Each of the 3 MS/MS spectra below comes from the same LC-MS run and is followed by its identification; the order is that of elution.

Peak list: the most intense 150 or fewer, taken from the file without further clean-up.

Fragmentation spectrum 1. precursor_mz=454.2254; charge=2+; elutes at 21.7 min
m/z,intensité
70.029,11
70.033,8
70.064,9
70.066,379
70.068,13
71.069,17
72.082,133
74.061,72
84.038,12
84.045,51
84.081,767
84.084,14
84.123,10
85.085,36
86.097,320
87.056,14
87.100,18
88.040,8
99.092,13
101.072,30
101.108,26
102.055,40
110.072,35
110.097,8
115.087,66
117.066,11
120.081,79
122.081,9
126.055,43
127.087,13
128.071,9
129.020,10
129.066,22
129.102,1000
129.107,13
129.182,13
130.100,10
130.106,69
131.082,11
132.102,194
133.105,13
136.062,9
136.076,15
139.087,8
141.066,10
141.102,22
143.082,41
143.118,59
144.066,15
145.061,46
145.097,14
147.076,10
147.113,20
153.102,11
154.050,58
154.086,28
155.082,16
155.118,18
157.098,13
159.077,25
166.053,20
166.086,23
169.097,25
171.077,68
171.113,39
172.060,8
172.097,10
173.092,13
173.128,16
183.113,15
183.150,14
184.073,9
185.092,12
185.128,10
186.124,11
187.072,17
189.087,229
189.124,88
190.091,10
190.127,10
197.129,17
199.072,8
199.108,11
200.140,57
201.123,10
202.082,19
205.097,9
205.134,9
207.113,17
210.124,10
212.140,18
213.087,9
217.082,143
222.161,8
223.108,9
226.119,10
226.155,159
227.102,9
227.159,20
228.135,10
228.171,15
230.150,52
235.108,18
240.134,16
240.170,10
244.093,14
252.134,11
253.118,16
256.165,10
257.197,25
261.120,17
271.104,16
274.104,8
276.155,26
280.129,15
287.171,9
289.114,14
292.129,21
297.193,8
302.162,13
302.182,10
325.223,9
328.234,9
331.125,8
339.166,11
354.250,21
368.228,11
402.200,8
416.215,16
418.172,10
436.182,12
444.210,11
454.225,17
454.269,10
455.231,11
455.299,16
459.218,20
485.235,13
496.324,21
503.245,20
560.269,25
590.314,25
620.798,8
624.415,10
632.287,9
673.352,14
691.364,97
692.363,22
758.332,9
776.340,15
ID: SETKGESGL (confident, 99%)
Modified residues: none
Mass error: +7.5 ppm
Species: Homo sapiens
Fragment annotation: 74.061 T immonium, 84.045 E-H2O immonium, 84.081 K-NH3 immonium, 85.085 K-NH3 immonium isotope, 86.097 L/I immonium, 87.100 L/I immonium isotope, 101.108 K immonium, 102.055 E immonium, 132.102 y1+, 133.105 y1+ isotope, 171.113 y2-H2O+, 189.087 a2+, 189.124 y2+, 190.091 a2+ isotope, 190.127 y2+ isotope, 199.072 b2-H2O+, 217.082 b2+, 274.104 int. GES, 276.155 y3+, 287.171 int. TKG, 331.125 int. GESG, 402.200 int. KGES, 416.215 int. ETKG, 444.210 y5-H2O+, 454.225 precursor++, 485.235 b5-H2O+, 503.245 b5+, 590.314 y6+, 632.287 b6+, 673.352 y7-H2O+, 691.364 y7+, 692.363 y7+ isotope, 758.332 b8-H2O+, 776.340 b8+

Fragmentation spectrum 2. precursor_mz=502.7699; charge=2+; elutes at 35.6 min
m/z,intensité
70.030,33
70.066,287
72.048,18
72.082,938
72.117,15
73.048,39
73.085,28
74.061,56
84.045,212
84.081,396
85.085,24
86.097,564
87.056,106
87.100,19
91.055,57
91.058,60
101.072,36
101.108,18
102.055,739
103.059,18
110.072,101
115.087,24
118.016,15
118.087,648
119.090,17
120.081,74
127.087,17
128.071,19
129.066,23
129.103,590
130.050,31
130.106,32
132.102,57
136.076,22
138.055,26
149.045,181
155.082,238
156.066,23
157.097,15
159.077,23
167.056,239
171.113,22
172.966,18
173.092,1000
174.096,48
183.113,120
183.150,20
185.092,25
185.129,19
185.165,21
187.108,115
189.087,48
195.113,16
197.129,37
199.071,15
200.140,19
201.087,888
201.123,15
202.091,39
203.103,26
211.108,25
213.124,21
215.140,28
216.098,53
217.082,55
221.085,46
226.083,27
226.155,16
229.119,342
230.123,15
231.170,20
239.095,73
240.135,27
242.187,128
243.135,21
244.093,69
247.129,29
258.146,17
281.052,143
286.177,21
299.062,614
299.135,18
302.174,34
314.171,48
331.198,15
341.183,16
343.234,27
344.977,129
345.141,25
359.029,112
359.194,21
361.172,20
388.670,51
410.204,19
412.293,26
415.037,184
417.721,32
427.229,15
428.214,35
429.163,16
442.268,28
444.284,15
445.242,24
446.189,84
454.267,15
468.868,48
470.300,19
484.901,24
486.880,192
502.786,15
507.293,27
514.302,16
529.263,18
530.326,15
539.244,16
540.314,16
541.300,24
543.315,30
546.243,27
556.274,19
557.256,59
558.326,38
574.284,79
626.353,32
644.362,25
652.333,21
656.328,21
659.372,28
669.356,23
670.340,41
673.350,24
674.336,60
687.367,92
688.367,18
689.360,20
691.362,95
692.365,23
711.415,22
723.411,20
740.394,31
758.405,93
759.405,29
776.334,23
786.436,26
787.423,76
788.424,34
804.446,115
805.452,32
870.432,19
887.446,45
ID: AEIKTTNEV (confident, 99%)
Modified residues: none
Mass error: +6.6 ppm
Species: Homo sapiens
Fragment annotation: 72.082 V immonium, 73.085 V immonium isotope, 74.061 T immonium, 84.045 E-H2O immonium, 84.081 K-NH3 immonium, 85.085 K-NH3 immonium isotope, 86.097 L/I immonium, 87.056 N immonium, 87.100 L/I immonium isotope, 101.108 K immonium, 102.055 E immonium, 103.059 E immonium isotope, 118.087 y1+, 119.090 y1+ isotope, 173.092 a2+, 174.096 a2+ isotope, 185.092 int. TT-H2O, 201.087 b2+, 202.091 b2+ isotope, 203.103 int. TT, 213.124 b4-NH3++, 215.140 int. EI-CO, 216.098 int. TN, 226.083 int. NE-H2O, 229.119 y2-H2O+, 230.123 y2-H2O+ isotope, 242.187 int. IK, 243.135 int. EI, 244.093 int. NE, 247.129 y2+, 286.177 a3+, 314.171 b3+, 331.198 int. KTT, 343.234 int. IKT, 345.141 int. TNE, 361.172 y3+, 442.268 b4+, 444.284 int. IKTT, 445.242 int. KTTN, 446.189 int. TTNE, 543.315 b5+, 546.243 y5-NH3+, 626.353 b6-H2O+, 644.362 b6+, 673.350 y6-H2O+, 674.336 y6-NH3+, 691.362 y6+, 692.365 y6+ isotope, 740.394 b7-H2O+, 758.405 b7+, 759.405 b7+ isotope, 786.436 y7-H2O+, 787.423 y7-NH3+, 788.424 y7-NH3+ isotope, 804.446 y7+, 805.452 y7+ isotope, 887.446 b8+

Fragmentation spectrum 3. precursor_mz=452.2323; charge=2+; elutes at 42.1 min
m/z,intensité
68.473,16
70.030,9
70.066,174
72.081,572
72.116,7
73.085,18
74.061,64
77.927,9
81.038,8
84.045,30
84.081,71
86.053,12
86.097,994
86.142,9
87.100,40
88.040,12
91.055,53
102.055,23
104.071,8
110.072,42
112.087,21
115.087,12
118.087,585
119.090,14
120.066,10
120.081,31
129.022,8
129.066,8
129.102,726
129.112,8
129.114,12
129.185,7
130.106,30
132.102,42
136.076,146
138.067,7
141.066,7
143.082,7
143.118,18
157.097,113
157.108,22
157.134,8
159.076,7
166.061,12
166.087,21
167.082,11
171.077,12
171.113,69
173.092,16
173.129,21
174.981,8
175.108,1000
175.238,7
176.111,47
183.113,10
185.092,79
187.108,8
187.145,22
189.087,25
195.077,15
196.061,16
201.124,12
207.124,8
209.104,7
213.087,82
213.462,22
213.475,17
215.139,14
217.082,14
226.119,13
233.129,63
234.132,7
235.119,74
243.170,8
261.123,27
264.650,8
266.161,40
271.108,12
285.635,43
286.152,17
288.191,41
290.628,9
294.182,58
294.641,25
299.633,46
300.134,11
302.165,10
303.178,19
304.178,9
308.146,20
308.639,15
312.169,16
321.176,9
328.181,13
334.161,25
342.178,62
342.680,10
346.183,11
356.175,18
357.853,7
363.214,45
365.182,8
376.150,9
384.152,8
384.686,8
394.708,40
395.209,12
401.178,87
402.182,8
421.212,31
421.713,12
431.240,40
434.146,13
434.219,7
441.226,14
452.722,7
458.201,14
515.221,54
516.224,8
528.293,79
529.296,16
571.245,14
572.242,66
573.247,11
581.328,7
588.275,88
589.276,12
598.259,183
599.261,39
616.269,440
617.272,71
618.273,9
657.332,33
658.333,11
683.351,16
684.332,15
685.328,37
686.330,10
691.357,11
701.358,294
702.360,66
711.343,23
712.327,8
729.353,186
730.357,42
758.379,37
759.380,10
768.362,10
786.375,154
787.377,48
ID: REDGGTLGV (confident, 99%)
Modified residues: none
Mass error: +4.7 ppm
Fragment annotation: 72.081 V immonium, 73.085 V immonium isotope, 74.061 T immonium, 84.045 E-H2O immonium, 86.097 L/I immonium, 87.100 L/I immonium isotope, 88.040 D immonium, 102.055 E immonium, 112.087 R-NH3 immonium, 118.087 y1+, 119.090 y1+ isotope, 129.114 a1+, 141.066 int. GT-H2O, 143.118 int. LG-CO, 157.097 y2-H2O+, 159.076 int. GT, 171.113 int. LG, 175.108 y2+, 176.111 y2+ isotope, 187.145 int. TL-CO, 215.139 int. TL, 286.152 b2+, 288.191 y3+, 299.633 b6-H2O++, 300.134 b6-H2O++ isotope, 308.639 b6++, 356.175 b7-H2O++, 365.182 b7++, 384.152 b3-NH3+, 384.686 b8-H2O++, 401.178 b3+, 402.182 b3+ isotope, 458.201 b4+, 515.221 b5+, 516.224 b5+ isotope, 588.275 a6+, 589.276 a6+ isotope, 598.259 b6-H2O+, 599.261 b6-H2O+ isotope, 616.269 b6+, 617.272 b6+ isotope, 618.273 b6+ 2nd isotope, 701.358 a7+, 702.360 a7+ isotope, 711.343 b7-H2O+, 712.327 b7-NH3+, 729.353 b7+, 730.357 b7+ isotope, 758.379 a8+, 759.380 a8+ isotope, 768.362 b8-H2O+, 786.375 b8+, 787.377 b8+ isotope

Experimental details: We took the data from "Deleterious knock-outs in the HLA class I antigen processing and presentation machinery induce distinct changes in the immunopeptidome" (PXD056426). The sample was sourced from Homo sapiens. The sample: strain: HAP1; material: cultured cells; extract: HLA class I immunopeptides (W6/32 immunoprecipitation). No protease was added before measurement. Instrument: Q Exactive HF, HCD.